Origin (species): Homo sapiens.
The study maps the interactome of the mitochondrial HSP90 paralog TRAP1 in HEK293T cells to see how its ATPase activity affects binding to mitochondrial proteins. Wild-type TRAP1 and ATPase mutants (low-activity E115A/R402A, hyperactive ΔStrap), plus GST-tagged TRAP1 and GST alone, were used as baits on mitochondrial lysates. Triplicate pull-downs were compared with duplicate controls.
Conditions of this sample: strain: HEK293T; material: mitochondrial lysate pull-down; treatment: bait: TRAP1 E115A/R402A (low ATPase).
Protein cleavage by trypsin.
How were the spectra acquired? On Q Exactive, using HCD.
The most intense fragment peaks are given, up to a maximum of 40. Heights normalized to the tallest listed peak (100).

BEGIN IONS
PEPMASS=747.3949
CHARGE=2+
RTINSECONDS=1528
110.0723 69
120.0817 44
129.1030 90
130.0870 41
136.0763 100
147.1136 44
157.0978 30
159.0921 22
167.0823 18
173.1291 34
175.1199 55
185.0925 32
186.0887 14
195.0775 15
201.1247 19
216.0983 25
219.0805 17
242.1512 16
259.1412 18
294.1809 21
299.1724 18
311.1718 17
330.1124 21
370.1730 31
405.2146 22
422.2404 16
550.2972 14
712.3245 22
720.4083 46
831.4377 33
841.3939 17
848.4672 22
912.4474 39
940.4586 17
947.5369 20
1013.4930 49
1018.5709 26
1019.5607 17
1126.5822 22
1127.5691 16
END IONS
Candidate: LSQM[+15.9949]AVQGLQQFK
Estimated probability: 99%
Mods: oxidation on M4; Molecular formula: C65H108N18O20S; Calculated monoisotopic mass: 1492.7708 Da; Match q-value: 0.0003; Source protein: Translocation protein SEC63 homolog (SEC63, Q9UGP8); Residues: 369-381; Species: Homo sapiens; Precursor neutral mass: 1492.775 Da; Order not shown by the fragments: L1-S2, Q3-M4, G8-L9
Annotated peaks: 129.1030 -> y1-18 | 720.4083 -> y6 | 147.1136 -> y1 | 120.0817 -> immonium F | 130.0870 -> y1-17 | 173.1291 -> a2 | 831.4377 -> y7-17 | 1018.5709 -> y9 | 848.4672 -> y7 | 405.2146 -> y3-17 | 294.1809 -> y2 | 947.5369 -> y8 | 201.1247 -> b2 | 299.1724 -> int AVQ | 311.1718 -> b3-18 | 422.2404 -> y3 | 550.2972 -> y4